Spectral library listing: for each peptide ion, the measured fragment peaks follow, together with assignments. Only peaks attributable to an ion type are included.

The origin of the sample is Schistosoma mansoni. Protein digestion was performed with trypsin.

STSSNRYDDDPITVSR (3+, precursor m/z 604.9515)
136.076 30 immonium Y
158.093 1 y(1)-NH3
161.092 25 a(2)
171.077 14 b(2)-H2O
175.119 14 y(1)
183.149 12 internal PI-CO
189.087 15 b(2)
211.145 2 internal PI
215.139 2 internal IT
245.124 3 y(2)-NH3
258.109 4 b(3)-H2O
262.151 7 y(2)
336.705 2 y(6)++
361.220 7 y(3)
462.267 86 y(4)
575.350 27 y(5)
654.390 2 y(6)-H2O
672.404 100 y(6)
787.430 16 y(7)
902.458 5 y(8)
1124.422 5 b(10)-NH3
1141.437 62 b(10)
1624.759 26 y(14)
Probability: 99%

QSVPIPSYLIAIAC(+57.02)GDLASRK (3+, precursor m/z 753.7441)
159.111 34 internal SV-CO
183.149 58 internal PI-CO
185.092 6 internal PS
187.108 18 internal SV
188.103 2 a(2)
197.129 5 internal VP
198.087 24 b(2)-H2O
199.072 6 b(2)-NH3
211.144 4 internal PI
216.098 22 b(2)
297.156 31 b(3)-H2O
315.167 19 b(3)
330.145 8 internal PSY-H2O
348.155 27 internal PSY
390.242 6 y(3)
461.239 32 internal IPSY
574.370 7 y(5)
645.360 22 internal PSYLIA
671.378 8 y(6)-H2O
746.415 9 y(7)
854.440 9 b(8)-H2O
867.966 10 y(16)++
906.443 42 y(8)
977.484 100 y(9)
1080.604 7 b(10)-H2O
1090.568 73 y(10)
1151.644 8 b(11)-H2O
1161.607 82 y(11)
1274.686 42 y(12)
1387.766 11 y(13)
Probability: 99%

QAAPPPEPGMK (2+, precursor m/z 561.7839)
84.045 11 immonium E-H2O
84.081 9 immonium K-NH3
101.071 7 a(1)
102.055 2 immonium E
104.053 3 immonium M
127.087 2 internal PG-CO
129.102 14 y(1)-H2O
130.086 6 y(1)-NH3
141.102 6 internal AP-CO
143.081 3 internal AA
147.113 15 y(1)
155.081 14 internal PG
167.118 1 internal PP-CO
169.097 5 internal AP
182.092 21 b(2)-H2O
183.077 6 b(2)-NH3
195.113 5 internal PP
200.103 25 b(2)
253.129 14 b(3)-H2O
254.113 16 b(3)-NH3
271.140 19 b(3)
278.153 2 y(2)
286.122 3 internal PGM
324.155 8 internal PPE
335.175 2 y(3)
351.166 1 b(4)-NH3
378.191 8 y(7)++
414.218 4 y(4)-H2O
421.208 18 internal PPPE
432.227 72 y(4)
609.273 3 internal PPEPGM
658.322 41 y(6)
673.327 7 b(7)-H2O
737.366 2 y(7)-H2O
755.375 100 y(7)
834.416 3 y(8)-H2O
852.428 85 y(8)
923.464 18 y(9)
Probability: 99%

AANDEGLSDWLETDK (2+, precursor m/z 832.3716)
115.086 15 a(2)
129.102 19 y(1)-H2O
130.086 8 y(1)-NH3
143.082 22 b(2)
147.113 19 y(1)
183.113 8 internal LS-H2O
201.123 31 internal LS
202.083 3 internal ND-CO
217.082 4 internal TD
230.077 20 internal ND
243.134 6 internal LE
245.077 6 internal DE
257.125 7 b(3)
262.140 15 y(2)
284.088 6 internal DEG-H2O
300.172 5 internal WL
301.115 9 internal AND
302.097 3 internal DEG
354.141 3 b(4)-H2O
355.126 6 b(4)-NH3
359.119 9 internal NDE
363.187 35 y(3)
372.150 13 b(4)
389.146 11 internal SDW
416.141 3 internal NDEG
474.219 20 y(4)-H2O
484.169 3 b(5)-NH3
492.231 38 y(4)
502.229 8 internal LSDW
605.314 34 y(5)
773.386 5 y(6)-H2O
791.393 46 y(6)
906.421 28 y(7)
975.441 12 y(8)-H2O
993.453 100 y(8)
1106.543 23 y(9)
1163.558 82 y(10)
1274.593 7 y(11)-H2O
1292.596 18 y(11)
1407.625 20 y(12)
Probability: 90%

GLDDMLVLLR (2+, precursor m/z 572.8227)
86.097 61 immonium L/I
88.039 2 immonium D
104.053 10 immonium M
143.118 100 a(2)
158.092 4 y(1)-NH3
171.112 26 b(2)
175.119 31 y(1)
185.165 3 internal LV-CO
199.180 4 internal LL-CO
203.066 2 internal DD-CO
213.159 8 internal LV
217.136 3 internal ML-CO
219.080 2 internal DM-CO
227.175 3 internal LL
229.118 3 internal LD
231.060 4 internal DD
245.131 4 internal ML
247.074 4 internal DM
271.176 9 y(2)-NH3
286.138 6 b(3)
288.203 10 y(2)
326.244 3 internal LVL
344.143 2 internal LDD
344.200 3 internal MLV
360.157 4 internal DML
362.101 10 internal DDM
383.151 2 b(4)-H2O
384.259 7 y(3)-NH3
401.164 3 b(4)
401.286 19 y(3)
459.228 3 internal DMLV
475.184 7 internal LDDM
483.327 2 y(4)-NH3
500.355 33 y(4)
613.438 38 y(5)
744.477 26 y(6)
859.506 20 y(7)
956.513 3 y(8)-H2O
974.533 44 y(8)
Probability: 99%